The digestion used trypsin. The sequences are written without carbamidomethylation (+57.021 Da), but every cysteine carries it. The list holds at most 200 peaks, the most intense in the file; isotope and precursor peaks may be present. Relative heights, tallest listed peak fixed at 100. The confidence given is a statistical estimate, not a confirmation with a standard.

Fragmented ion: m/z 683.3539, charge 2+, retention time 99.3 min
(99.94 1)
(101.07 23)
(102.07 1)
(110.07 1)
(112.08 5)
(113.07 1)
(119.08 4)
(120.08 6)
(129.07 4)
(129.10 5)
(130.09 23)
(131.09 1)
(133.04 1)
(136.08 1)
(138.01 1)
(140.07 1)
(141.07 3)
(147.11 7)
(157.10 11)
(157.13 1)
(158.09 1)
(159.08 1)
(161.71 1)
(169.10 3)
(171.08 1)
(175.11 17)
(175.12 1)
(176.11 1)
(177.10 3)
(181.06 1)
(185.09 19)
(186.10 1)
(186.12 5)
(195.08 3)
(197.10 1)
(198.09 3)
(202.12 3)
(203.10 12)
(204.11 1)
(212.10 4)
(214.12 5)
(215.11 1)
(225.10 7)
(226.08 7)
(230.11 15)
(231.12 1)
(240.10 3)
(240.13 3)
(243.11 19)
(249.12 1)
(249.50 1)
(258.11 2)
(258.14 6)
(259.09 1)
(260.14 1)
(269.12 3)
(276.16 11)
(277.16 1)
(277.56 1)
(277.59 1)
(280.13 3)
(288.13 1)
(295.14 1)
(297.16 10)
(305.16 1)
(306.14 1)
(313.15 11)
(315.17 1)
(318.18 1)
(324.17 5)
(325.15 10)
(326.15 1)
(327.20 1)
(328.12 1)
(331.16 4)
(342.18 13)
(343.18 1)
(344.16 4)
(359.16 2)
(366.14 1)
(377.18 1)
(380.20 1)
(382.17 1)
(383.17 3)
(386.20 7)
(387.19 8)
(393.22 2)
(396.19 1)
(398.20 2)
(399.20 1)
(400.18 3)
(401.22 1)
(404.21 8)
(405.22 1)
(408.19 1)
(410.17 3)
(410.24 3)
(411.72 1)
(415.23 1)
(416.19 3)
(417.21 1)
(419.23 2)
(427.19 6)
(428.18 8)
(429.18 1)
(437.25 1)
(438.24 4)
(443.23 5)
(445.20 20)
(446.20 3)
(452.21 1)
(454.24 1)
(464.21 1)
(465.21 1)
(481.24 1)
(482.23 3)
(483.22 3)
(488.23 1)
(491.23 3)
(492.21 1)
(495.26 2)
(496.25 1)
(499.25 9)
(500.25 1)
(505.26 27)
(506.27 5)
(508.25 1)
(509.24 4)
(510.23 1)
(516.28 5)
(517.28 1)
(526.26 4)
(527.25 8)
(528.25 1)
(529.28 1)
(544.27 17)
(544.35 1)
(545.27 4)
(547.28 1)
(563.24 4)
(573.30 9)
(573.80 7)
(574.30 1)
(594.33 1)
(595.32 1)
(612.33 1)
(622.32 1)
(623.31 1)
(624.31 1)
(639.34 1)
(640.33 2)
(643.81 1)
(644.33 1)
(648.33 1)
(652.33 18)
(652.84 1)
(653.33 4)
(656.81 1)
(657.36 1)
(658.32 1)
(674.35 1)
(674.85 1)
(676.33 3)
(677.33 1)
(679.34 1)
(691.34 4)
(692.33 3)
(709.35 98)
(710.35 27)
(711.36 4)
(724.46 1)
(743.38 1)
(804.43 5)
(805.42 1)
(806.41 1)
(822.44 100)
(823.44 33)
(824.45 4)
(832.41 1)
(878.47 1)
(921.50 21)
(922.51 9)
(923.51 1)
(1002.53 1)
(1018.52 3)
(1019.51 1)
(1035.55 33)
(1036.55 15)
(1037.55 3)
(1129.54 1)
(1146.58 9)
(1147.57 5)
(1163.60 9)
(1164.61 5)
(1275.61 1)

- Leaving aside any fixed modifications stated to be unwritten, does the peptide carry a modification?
  The answer is no.

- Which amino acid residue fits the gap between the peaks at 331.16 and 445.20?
  The spacing comes out at 114.04. That corresponds to asparagine (N), residue mass 114.04.

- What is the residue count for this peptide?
  The peptide is 12 residues long.

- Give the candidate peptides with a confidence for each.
  TTQNVLGFTQEK
How sure: almost certain

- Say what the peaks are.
  101.07 -> immonium Q, 102.07 -> immonium Q isotope, 120.08 -> immonium F, 129.10 -> y1-H2O, 130.09 -> y1-NH3, 131.09 -> y1-NH3 isotope, 147.11 -> y1, 175.11 -> a2, 176.11 -> a2 isotope, 185.09 -> b2-H2O, 186.10 -> b2-H2O isotope, 186.12 -> int. NV-CO, 202.12 -> int. TQ-CO, 203.10 -> b2, 204.11 -> b2 isotope, 212.10 -> int. TQ-H2O, 214.12 -> int. NV, 215.11 -> int. QN-CO, 230.11 -> int. TQ, 231.12 -> int. TQ isotope, 240.10 -> int. QE-H2O, 243.11 -> int. QN, 249.12 -> int. FT, 258.11 -> int. QE, 258.14 -> y2-H2O, 276.16 -> y2, 277.16 -> y2 isotope, 288.13 -> int. GFT-H2O, 306.14 -> int. GFT, 313.15 -> b3-H2O, 318.18 -> int. LGF, 326.15 -> int. TQN-H2O, 327.20 -> int. NVL, 331.16 -> b3, 342.18 -> int. QNV, 343.18 -> int. QNV isotope, 344.16 -> int. TQN, 359.16 -> int. TQE, 377.18 -> int. FTQ, 386.20 -> y3-H2O, 387.19 -> y3-NH3, 404.21 -> y3, 411.72 -> y7++, 417.21 -> a4, 419.23 -> int. LGFT, 427.19 -> b4-H2O, 428.18 -> b4-NH3, 429.18 -> b4-NH3 isotope, 443.23 -> int. TQNV, 445.20 -> b4, 446.20 -> b4 isotope, 505.26 -> y4, 506.27 -> y4 isotope, 516.28 -> a5, 517.28 -> a5 isotope, 526.26 -> b5-H2O, 527.25 -> b5-NH3, 528.25 -> b5-NH3 isotope, 544.27 -> b5, 545.27 -> b5 isotope, 573.30 -> y10-H2O++, 573.80 -> y10-H2O++ isotope, 574.30 -> y10-H2O++ 2nd isotope, 639.34 -> b6-H2O, 640.33 -> b6-NH3, 652.33 -> y5, 653.33 -> y5 isotope, 657.36 -> b6, 674.35 -> parent-H2O++, 674.85 -> parent-H2O++ isotope, 691.34 -> y6-H2O, 692.33 -> y6-NH3, 709.35 -> y6, 710.35 -> y6 isotope, 711.36 -> y6 2nd isotope, 804.43 -> y7-H2O, 805.42 -> y7-NH3, 806.41 -> y7-NH3 isotope, 822.44 -> y7, 823.44 -> y7 isotope, 824.45 -> y7 2nd isotope, 921.50 -> y8, 922.51 -> y8 isotope, 923.51 -> y8 2nd isotope, 1018.52 -> y9-NH3, 1035.55 -> y9, 1036.55 -> y9 isotope, 1037.55 -> y9 2nd isotope, 1146.58 -> y10-NH3, 1163.60 -> y10, 1164.61 -> y10 isotope

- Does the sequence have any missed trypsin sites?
  None were missed.

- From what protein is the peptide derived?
  ATP-dependent Clp protease ATP-binding subunit ClpX (clpX, O25926, Helicobacter pylori), residues 292 to 303.

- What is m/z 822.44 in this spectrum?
  m/z: 822.44 | Ion: y7 | Description: the last 7 residues (LGFTQEK), charge 1+

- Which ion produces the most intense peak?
  The m/z 822.44 peak is y7, meaning the last 7 residues (LGFTQEK), charge 1+.